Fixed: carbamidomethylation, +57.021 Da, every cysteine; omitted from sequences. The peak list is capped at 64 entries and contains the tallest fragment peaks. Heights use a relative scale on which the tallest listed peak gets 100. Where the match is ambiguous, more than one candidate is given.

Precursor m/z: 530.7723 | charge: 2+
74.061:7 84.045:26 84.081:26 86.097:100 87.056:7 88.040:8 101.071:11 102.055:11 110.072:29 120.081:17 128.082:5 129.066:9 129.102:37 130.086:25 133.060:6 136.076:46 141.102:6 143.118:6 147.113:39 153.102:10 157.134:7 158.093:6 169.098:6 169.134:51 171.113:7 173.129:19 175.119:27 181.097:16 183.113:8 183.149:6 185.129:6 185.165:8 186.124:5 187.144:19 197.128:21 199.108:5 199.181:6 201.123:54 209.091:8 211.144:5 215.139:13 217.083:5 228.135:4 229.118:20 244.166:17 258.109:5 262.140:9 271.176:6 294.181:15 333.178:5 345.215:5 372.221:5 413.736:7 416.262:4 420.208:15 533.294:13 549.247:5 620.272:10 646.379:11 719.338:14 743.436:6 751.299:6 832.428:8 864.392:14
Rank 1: DLIVCDTPK
Confidence: almost certain, 99%
Modifications: only the fixed ones | Molecular formula: C45H77N11O16S | Monoisotopic mass: 1059.5270 Da | Explained intensity: 39% | Bond coverage: 6 of 8 | Source protein: Protein LSM14 homolog car-1 (car-1, Q9XW17) | Protein's organism: Caenorhabditis elegans
Marked peaks:
y1: 147.113
y2: 244.166
y3: 345.215
y5: 620.272
y6: 719.338
y7: 832.428
b2: 229.118
y1-H2O: 129.102
y1-NH3: 130.086
a1: 88.040
a2: 201.123
immonium T: 74.061
immonium K-NH3: 84.081
immonium L/I: 86.097

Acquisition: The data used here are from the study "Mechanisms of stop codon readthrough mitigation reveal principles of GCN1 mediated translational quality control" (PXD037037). The study's record names Caenorhabditis elegans and Homo sapiens. Proteins were cut into peptides with trypsin. For these measurements the instrument was Q Exactive HF and fragmentation was done by HCD.